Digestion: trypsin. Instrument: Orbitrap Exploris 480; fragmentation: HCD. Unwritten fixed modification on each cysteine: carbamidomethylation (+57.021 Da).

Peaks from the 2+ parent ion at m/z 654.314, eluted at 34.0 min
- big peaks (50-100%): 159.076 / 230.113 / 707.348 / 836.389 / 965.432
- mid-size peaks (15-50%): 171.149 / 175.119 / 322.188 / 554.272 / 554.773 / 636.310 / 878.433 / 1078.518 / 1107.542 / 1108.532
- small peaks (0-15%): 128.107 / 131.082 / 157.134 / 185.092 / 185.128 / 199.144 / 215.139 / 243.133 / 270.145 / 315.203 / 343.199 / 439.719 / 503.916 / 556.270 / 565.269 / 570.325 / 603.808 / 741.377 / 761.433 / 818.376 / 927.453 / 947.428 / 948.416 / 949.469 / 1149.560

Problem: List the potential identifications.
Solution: TGALEEAANEFR, 99%

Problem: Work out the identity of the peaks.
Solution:
a_2: 131.082
internal AL-28: 157.134
b_2: 159.076
y_1: 175.119
internal AL: 185.128
internal LE-28: 215.139
b_3: 230.113
internal LE: 243.133
a_4: 315.203
y_2: 322.188
b_4: 343.199
y_4: 565.269
y_5: 636.310
y_6: 707.348
y_7-18: 818.376
y_7: 836.389
y_8-18: 947.428
y_8: 965.432
y_9: 1078.518
y_10: 1149.560

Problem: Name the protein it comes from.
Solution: Phosphoenolpyruvate-dependent phosphotransferase system (ptsP, P37177, Escherichia coli), residues 213 to 224.